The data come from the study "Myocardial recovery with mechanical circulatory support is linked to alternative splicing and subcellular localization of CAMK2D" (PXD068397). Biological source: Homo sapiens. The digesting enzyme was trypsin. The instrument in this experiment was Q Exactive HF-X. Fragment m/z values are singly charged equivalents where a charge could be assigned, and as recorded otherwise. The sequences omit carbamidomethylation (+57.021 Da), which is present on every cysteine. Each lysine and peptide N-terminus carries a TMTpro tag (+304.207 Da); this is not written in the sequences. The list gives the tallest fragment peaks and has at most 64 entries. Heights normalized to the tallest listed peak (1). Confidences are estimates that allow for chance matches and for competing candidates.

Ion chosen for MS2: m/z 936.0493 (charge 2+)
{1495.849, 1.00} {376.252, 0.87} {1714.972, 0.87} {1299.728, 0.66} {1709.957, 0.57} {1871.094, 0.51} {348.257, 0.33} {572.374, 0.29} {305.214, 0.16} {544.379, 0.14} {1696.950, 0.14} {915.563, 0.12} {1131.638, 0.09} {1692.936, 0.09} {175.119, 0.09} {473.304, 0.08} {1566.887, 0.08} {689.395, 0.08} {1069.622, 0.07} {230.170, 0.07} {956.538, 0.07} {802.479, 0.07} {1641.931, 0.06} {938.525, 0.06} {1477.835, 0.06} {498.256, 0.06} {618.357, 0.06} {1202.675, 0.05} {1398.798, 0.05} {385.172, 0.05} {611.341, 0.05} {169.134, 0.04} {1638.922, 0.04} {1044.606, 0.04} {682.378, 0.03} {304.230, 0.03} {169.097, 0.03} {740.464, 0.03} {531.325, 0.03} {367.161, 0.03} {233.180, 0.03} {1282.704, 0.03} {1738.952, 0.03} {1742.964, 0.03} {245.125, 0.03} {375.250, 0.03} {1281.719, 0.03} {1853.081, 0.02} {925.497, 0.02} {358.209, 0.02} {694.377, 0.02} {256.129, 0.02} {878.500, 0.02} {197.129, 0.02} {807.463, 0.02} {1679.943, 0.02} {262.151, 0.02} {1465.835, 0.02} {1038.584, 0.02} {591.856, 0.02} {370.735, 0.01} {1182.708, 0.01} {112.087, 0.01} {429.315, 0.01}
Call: APVPASELLASGVLSR (99%)
Elemental formula: C77[13C]7H144N20[15N]2O25; Precursor mass error: -0.4 ppm; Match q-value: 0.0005; Organism: Homo sapiens; Neutral mass: 1870.084 Da; Order not shown by the fragments: G12-L14
Fragment ions:
  175.119 y1
  262.151 y2
  531.325 y5
  618.357 y6
  689.395 y7
  802.479 y8
  915.563 y9
  1044.606 y10
  1131.638 y11
  1202.675 y12
  1299.728 y13
  1398.798 y14
  1495.849 y15
  376.252 b1
  473.304 b2
  572.374 b3
  740.464 b5
  956.538 b7
  1069.622 b8
  1182.708 b9
  245.125 y2-NH3
  358.209 y3-NH3
  1281.719 y13-H2O
  1282.704 y13-NH3
  1477.835 y15-H2O
  938.525 b7-H2O
  348.257 a1
  544.379 a3
  1871.094 prec
  169.097 internal PA
  169.134 internal PV-CO
  197.129 internal PV
  256.129 internal PAS
  385.172 internal PASE
  498.256 internal PASEL
  611.341 internal PASELL
  112.087 immonium R-NH3
  305.214 tag ion